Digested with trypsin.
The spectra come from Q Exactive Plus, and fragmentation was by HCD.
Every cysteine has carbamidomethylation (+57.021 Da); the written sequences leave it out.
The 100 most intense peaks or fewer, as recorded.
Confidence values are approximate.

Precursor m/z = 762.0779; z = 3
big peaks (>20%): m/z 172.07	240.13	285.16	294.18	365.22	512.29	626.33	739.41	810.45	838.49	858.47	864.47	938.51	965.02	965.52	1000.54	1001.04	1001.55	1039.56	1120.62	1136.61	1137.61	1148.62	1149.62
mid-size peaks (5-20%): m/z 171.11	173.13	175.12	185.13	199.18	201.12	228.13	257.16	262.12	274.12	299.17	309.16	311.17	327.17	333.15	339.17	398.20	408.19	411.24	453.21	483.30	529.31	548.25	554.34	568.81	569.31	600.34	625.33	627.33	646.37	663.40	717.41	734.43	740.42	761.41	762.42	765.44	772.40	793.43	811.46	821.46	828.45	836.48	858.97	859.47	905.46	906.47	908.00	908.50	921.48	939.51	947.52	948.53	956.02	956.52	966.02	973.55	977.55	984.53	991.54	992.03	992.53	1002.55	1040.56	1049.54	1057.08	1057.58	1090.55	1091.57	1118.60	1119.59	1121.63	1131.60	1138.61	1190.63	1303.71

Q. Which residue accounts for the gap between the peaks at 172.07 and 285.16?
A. gap=113.09; residue=leucine or isoleucine (L/I); residue mass=113.08

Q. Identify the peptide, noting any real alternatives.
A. GNLANVIRYFPTQALNFAFK
Confidence: confident

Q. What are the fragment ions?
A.
ion	m/z
y2	294.18
y3	365.22
y4	512.29
y5	626.33
y6	739.41
y7	810.45
y8	938.51
y9	1039.56
y10	1136.61
y10^2+	568.81
y14^2+	858.47
y15^2+	908.00
y16^2+	965.02
y17^2+	1000.54
y18^2+	1057.08
b2	172.07
b3	285.16
b8	838.49
b10	1148.62
y7-NH3	793.43
y8-NH3	921.48
y10-H2O	1118.60
y10-NH3	1119.59
y16-H2O^2+	956.02
y17-H2O^2+	991.54
b4-NH3	339.17
b5-NH3	453.21
b8-NH3	821.46
b8-NH3^2+	411.24
b9-NH3	984.53
b10-NH3	1131.60
a3	257.16
a10	1120.62
internal LA	185.13
internal NL	228.13
internal NF	262.12
internal NLA	299.17
internal PTQ-H2O	309.16
internal PTQ	327.17
internal NFA	333.15
internal PTQA	398.20
internal NVIR	483.30
internal PTQALN	625.33
y10^2+ iso1	569.31
y5 iso1	627.33
y6 iso1	740.42
y7 iso1	811.46
y14^2+ iso1	858.97
y14^2+ iso2	859.47
y15^2+ iso1	908.50
y8 iso1	939.51
y16-H2O^2+ iso1	956.52
y16^2+ iso1	965.52
y16^2+ iso2	966.02
y17-H2O^2+ iso1	992.03
y17-H2O^2+ iso2	992.53
y17^2+ iso1	1001.04
y17^2+ iso2	1001.55
y9 iso1	1040.56
y18^2+ iso1	1057.58
a10 iso1	1121.63
y10 iso1	1137.61
y10 iso2	1138.61
b10 iso1	1149.62

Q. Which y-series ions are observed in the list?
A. y2, y3, y4, y5, y6, y7, y8, y9, y10, y14, y15, y16, y17 and y18.

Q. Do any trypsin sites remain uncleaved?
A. 1, C-terminal to R8.

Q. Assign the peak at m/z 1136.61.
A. The peak at m/z 1136.61 is assigned to y10, which represents the last 10 residues (PTQALNFAFK), charge 1+.